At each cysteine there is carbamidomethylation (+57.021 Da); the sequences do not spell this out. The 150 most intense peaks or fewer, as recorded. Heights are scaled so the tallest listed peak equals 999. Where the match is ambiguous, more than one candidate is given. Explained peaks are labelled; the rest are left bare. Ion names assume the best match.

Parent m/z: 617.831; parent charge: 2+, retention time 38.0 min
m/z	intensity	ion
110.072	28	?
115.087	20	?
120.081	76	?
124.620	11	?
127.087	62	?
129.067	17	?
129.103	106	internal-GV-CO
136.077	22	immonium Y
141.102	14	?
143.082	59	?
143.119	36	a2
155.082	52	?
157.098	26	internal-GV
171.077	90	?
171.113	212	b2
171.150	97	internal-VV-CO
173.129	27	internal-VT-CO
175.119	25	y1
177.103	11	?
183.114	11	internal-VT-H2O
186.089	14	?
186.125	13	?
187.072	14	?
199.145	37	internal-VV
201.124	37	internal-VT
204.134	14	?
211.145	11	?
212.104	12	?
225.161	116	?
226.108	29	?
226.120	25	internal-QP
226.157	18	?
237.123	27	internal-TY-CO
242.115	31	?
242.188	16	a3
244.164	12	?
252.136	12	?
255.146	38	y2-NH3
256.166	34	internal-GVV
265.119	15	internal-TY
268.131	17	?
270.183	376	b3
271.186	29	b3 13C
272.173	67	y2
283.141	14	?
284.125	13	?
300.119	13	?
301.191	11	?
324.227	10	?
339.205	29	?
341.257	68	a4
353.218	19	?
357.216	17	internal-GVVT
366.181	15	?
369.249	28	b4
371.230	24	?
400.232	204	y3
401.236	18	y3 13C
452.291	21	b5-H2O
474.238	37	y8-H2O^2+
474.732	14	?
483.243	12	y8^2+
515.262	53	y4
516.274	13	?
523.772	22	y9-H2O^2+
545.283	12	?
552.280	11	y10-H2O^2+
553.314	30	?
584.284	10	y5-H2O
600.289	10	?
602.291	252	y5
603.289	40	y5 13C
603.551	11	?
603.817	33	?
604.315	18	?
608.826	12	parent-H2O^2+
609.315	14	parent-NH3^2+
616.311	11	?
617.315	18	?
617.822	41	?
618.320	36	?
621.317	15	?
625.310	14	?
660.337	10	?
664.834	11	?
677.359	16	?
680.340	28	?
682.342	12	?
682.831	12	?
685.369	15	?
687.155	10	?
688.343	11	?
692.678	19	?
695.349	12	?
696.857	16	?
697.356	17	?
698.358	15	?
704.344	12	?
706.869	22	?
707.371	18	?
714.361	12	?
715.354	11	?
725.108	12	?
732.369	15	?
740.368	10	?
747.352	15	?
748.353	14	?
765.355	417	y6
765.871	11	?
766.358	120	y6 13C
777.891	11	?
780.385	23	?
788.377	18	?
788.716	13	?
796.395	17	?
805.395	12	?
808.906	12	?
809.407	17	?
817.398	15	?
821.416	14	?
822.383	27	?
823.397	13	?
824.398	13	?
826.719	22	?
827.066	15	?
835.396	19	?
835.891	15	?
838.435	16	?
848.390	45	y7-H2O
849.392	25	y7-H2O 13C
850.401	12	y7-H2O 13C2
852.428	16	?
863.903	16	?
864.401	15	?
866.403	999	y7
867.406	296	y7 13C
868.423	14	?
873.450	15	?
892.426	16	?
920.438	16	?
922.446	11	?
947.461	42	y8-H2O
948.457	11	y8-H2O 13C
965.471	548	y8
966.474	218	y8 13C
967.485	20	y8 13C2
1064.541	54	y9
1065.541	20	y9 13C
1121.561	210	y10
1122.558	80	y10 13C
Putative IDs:
- IGVVTYSDQPR - almost certain
Elemental formula: C54H87N15O18 | Theoretical neutral mass: 1233.6354 Da | Bond coverage: 10 of 10 | Measured neutral mass: 1233.647 Da | Residues whose order the peaks leave open: none

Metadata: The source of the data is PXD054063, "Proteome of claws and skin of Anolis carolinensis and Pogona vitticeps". Organisms in this study: Anolis carolinensis and Pogona vitticeps. Conditions of this sample: material: back skin. Protein digestion was performed with trypsin. MS/MS on Orbitrap Exploris 480, fragmentation by HCD.